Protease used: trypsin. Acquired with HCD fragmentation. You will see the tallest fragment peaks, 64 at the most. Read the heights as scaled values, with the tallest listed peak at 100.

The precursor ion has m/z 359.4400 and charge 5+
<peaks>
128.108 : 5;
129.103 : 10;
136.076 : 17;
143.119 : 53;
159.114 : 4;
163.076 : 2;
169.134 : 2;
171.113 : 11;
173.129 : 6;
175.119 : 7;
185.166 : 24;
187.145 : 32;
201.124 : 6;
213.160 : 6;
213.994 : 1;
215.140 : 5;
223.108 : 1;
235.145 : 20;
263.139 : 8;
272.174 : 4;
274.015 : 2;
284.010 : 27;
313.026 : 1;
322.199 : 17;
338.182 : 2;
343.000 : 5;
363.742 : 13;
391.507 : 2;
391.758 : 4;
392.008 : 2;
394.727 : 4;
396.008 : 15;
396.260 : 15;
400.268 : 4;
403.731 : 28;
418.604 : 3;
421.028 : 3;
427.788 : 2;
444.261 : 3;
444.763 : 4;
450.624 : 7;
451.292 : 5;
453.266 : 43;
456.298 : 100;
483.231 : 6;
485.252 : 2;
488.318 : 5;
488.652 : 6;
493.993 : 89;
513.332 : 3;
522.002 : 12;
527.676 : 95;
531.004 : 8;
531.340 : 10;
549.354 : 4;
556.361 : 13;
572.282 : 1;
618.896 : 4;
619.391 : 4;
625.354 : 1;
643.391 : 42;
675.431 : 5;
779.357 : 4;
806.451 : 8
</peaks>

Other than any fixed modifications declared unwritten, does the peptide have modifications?
No, nothing to report.

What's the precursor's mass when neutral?
First m/z − 1.00728, then × 5: 1792.164 Da.

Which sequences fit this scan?
LVTIIRSGVKPRKAVR
Assignment confidence: 99%
Alternatives: none in contention

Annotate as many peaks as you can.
{"y12+++": 456.298, "y14+++": 527.676, "y13+++": 493.993, "int(AV-CO)": 143.119, "int(TI-CO)": 187.145, "a2+": 185.166, "y6++": 363.742, "int(AV)": 171.113, "y1+": 175.119, "int(VT-CO)": 173.129, "b2+": 213.160, "int(VT)": 201.124, "int(TI)": 215.140, "y12-NH3++": 675.431, "y10++": 549.354, "y11+++": 418.604, "y7++": 427.788}

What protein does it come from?
Serine/threonine-protein kinase DCLK1 (DCLK1, O15075), residues 187 to 202; number of other genes with the same peptide: 1.

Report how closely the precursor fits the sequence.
+6.3 ppm, based on a calculated m/z of 359.4377.